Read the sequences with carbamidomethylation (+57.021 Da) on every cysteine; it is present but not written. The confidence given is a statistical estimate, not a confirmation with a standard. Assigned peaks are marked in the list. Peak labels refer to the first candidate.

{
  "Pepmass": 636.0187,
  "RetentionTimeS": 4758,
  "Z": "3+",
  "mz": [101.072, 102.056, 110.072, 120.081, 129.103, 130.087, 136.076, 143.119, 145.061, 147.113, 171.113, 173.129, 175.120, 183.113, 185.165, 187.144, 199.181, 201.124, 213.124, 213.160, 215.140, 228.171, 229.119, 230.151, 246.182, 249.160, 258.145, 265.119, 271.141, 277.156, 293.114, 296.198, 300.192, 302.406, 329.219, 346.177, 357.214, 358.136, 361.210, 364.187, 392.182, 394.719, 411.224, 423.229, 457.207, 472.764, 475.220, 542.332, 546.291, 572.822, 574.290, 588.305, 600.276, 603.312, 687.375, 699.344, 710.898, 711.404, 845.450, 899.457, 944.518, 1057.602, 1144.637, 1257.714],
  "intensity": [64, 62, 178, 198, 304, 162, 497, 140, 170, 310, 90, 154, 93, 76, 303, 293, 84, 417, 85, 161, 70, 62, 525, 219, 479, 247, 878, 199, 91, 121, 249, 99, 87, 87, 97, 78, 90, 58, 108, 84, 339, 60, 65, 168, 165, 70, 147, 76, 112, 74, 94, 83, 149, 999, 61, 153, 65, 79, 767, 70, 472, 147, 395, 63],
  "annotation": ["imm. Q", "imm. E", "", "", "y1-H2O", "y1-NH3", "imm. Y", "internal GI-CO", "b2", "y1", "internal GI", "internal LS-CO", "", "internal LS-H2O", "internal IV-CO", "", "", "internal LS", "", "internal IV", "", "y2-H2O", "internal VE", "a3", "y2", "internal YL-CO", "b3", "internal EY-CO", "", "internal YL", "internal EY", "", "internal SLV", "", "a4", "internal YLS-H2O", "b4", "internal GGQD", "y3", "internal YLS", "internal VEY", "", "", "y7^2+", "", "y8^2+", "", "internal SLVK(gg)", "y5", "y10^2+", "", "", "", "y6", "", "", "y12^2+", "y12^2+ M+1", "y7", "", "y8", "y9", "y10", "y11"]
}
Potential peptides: {"SGIVEYLSLVK(gg)GGQDVK": "90%"}
Source protein: DNA primase small subunit (PRIM1, P49642); Stretches of unproven order: S1-G2, G13-Q14

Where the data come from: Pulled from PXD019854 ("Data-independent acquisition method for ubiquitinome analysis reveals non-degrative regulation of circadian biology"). The specimen is from Homo sapiens. Recorded for this sample: strain: U2OS; material: cells; treatment: MG132 (proteasome inhibitor); dose: 10 µM; time: 4 h; medium: DMEM with 10% fetal bovine serum; extract: diGly (K-ε-GG) antibody enrichment; fraction: pool P2. Enzymatic digestion was performed using trypsin. Note that the data were acquired on Q Exactive with HCD fragmentation.